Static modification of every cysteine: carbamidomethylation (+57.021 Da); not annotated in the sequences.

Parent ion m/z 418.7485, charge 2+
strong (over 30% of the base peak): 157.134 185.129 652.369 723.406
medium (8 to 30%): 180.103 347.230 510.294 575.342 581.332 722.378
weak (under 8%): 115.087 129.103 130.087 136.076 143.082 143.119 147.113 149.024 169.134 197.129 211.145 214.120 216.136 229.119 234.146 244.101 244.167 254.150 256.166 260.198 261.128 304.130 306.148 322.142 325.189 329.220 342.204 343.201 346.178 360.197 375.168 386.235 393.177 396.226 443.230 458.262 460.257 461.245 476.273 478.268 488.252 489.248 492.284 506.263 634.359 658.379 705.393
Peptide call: LAAAYSLK
Estimated confidence: very strong, 99%
Mods: none | Elemental formula: C39H65N9O11 | Theoretical neutral mass: 835.4804 Da | Precursor error: +2.5 ppm | Cleavages seen: 7 of 7 | Protein match: 1-acylglycerol-3-phosphate O-acyltransferase ABHD5 (ABHD5, Q8WTS1) | Protein's organism: Homo sapiens | Measured neutral mass: 835.482 Da | Order not shown by the fragments: none
Peak annotations: [(147.113, "y1"), (260.198, "y2"), (347.230, "y3"), (510.294, "y4"), (581.332, "y5"), (652.369, "y6"), (723.406, "y7"), (185.129, "b2"), (256.166, "b3"), (129.103, "y1-H2O"), (130.087, "y1-NH3"), (329.220, "y3-H2O"), (492.284, "y4-H2O"), (634.359, "y6-H2O"), (705.393, "y7-H2O"), (157.134, "a2"), (115.087, "AA-CO internal"), (143.082, "AA internal"), (214.120, "AAA internal"), (304.130, "AYS-H2O internal"), (306.148, "AAY internal"), (322.142, "AYS internal"), (393.177, "AAYS internal"), (136.076, "Imm-Y")]

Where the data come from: The sample analysed here came from Homo sapiens. These are HCD spectra.